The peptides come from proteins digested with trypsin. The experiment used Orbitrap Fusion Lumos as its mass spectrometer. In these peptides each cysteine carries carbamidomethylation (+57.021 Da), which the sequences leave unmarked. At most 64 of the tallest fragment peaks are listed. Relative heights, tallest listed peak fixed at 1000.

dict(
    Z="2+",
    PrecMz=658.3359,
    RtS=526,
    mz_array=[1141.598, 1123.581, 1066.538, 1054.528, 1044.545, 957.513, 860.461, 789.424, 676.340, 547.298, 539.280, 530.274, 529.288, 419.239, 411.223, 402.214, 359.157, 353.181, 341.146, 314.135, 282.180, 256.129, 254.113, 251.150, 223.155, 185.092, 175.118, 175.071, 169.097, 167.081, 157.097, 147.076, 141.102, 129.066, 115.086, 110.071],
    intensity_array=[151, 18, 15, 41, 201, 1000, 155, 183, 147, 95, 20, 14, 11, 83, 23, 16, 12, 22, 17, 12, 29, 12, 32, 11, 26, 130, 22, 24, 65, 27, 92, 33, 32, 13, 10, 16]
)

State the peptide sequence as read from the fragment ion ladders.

The 2+ precursor at m/z 658.3359 corresponds to a neutral mass of 1314.657 Da.

In the y series, reading runs from the C-terminus and begins at water plus a proton (19.018):
y1 175.118: +156.100 = R
y3 419.239: +244.121 = possibly F + P, or L/I + M
y4 547.298: +128.059 = Q
y5 676.340: +129.042 = E
y6 789.424: +113.084 = L/I
y7 860.461: +71.037 = A
y8 957.513: +97.052 = P
y9 1044.545: +87.032 = S
y10 1141.598: +97.053 = P
Remaining mass between the last y ion and MH+: 174.07 = a gap consistent with S + S

Take a proton (1.007) as the start and read the b series from the N-terminus:
b2 175.071: +174.064 = a gap consistent with S + S
b4 359.157: +184.086 = possibly P + S

The steps fix {174.064}PSPALEQ{244.121}R, where a mass stands for residues that they leave open. Each L may be isoleucine.

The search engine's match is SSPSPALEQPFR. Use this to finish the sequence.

SS weighs 174.064, for the gap of 174.064.
PF weighs 244.121, for the gap of 244.121.
Calculated mass 1314.657 Da; observed 1314.657 Da.

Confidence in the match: 0.99
Matched peaks: 141.102 [int(PA-CO)], 147.076 [a2], 157.097 [int(SP-CO)], 167.081 [int(SP-H2O)], 169.097 [int(PA)], 175.071 [b2], 175.118 [y1], 185.092 [int(SP)], 254.113 [b3-H2O], 256.129 [int(SPA)], 282.180 [int(PAL)], 341.146 [b4-H2O], 353.181 [int(PSPA)], 359.157 [b4], 402.214 [y3-NH3], 411.223 [int(PALE)], 419.239 [y3], 529.288 [y4-H2O], 530.274 [y4-NH3], 539.280 [int(PALEQ)], 547.298 [y4], 676.340 [y5], 789.424 [y6], 860.461 [y7], 957.513 [y8], 1044.545 [y9], 1123.581 [y10-H2O], 1141.598 [y10]